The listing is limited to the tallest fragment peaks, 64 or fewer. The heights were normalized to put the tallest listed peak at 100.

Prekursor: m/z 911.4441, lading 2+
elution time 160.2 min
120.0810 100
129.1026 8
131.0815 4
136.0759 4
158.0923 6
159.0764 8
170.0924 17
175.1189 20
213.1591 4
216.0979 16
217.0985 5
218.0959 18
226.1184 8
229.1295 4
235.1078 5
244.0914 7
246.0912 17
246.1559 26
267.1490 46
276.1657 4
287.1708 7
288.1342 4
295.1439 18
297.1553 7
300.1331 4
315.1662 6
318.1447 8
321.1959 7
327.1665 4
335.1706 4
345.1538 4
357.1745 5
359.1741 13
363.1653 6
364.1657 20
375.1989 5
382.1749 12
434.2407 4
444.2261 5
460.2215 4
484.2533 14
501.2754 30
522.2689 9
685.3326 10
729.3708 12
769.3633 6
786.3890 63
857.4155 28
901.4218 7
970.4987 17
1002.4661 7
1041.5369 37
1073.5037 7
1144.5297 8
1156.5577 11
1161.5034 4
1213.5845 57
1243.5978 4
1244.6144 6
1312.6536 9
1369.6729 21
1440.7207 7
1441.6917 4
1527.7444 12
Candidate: FFSAGVGDALATYFEAR
Match confidence: 0.99
Also possible: -
PTMs: none; Calculated monoisotopic mass: 1820.8733 Da; Explained intensity: 63%; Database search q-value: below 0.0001; Protein match: Glycerol dehydrogenase (PMI2766, B4EYT0); Residues: 168-184; Taxon: Proteus mirabilis; Measured neutral mass: 1820.874 Da
Assigned peaks: 120.0810 -> immonium F, 131.0815 -> int. SA-CO, 136.0759 -> immonium Y, 158.0923 -> y1-NH3, 159.0764 -> int. SA, 175.1189 -> y1, 216.0979 -> int. SAG, 217.0985 -> int. FS-H2O, 229.1295 -> y2-NH3, 235.1078 -> int. FS, 244.0914 -> int. GDA, 246.1559 -> y2, 267.1490 -> a2, 295.1439 -> b2, 315.1662 -> int. SAGV, 357.1745 -> int. GDAL, 363.1653 -> int. FSAG, 364.1657 -> b3-H2O, 375.1989 -> y3, 382.1749 -> b3, 522.2689 -> y4, 685.3326 -> y5, 857.4155 -> y7, 970.4987 -> y8, 1041.5369 -> y9, 1156.5577 -> y10, 1213.5845 -> y11, 1312.6536 -> y12, 1369.6729 -> y13, 1440.7207 -> y14, 1527.7444 -> y15
Looks chimeric with: NMITGAAQMDGAILVVAATDGPMPQTR [z=3] - 246.0912 -> b2, 276.1657 -> y2, 359.1741 -> b3, 460.2215 -> b4, 501.2754 -> y4, 729.3708 -> y6, 786.3890 -> y7, 901.4218 -> y8, 1002.4661 -> y9, 1073.5037 -> y10, 1161.5034 -> b12

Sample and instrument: The study's record names Candida albicans and Proteus mirabilis HI4320. Sample details: strain: HI4320; medium: KBM cell culture medium; treatment: none (unconditioned medium); time: 5 h. Digestion: trypsin. Spectrometer: Q Exactive HF.